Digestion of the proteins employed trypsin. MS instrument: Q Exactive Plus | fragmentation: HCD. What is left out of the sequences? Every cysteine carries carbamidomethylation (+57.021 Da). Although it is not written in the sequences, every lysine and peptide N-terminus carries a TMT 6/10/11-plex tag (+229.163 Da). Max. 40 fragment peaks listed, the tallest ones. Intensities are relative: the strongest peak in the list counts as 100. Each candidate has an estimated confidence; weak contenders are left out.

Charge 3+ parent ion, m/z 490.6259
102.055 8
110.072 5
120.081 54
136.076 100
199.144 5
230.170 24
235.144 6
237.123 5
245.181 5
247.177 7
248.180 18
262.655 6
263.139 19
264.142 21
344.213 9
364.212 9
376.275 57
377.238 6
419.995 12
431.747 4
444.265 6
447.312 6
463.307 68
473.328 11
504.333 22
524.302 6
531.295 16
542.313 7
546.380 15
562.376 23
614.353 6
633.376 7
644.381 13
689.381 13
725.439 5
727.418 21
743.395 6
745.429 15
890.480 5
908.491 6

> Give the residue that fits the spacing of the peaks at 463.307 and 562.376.
gap=99.069; residue=valine (V); residue mass=99.068

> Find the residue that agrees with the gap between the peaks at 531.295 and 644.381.
That is a gap of 113.086, so it matches leucine or isoleucine (L/I) (residue mass 113.084).

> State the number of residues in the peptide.
It has 9 residues.

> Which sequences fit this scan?
  DVSLTYVSK [0.99]

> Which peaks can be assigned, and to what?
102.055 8 none
110.072 5 none
120.081 54 none
136.076 100 imm Y
199.144 5 none
230.170 24 tag ion
235.144 6 internal YV-CO
237.123 5 none
245.181 5 none
247.177 7 none
248.180 18 none
262.655 6 none
263.139 19 internal YV
264.142 21 none
344.213 9 none
364.212 9 none
376.275 57 y1
377.238 6 none
419.995 12 none
431.747 4 none
444.265 6 b2
447.312 6 none
463.307 68 y2
473.328 11 none
504.333 22 none
524.302 6 none
531.295 16 b3
542.313 7 none
546.380 15 none
562.376 23 y3
614.353 6 none
633.376 7 none
644.381 13 b4
689.381 13 none
725.439 5 y4
727.418 21 b5-H2O
743.395 6 none
745.429 15 b5
890.480 5 b6-H2O
908.491 6 b6
Probable second peptide in the scan: NPTFFEGAK/3 at m/z 490.28, with y2 447.312, y3 504.333, b3 542.313, y4 633.376, b4 689.381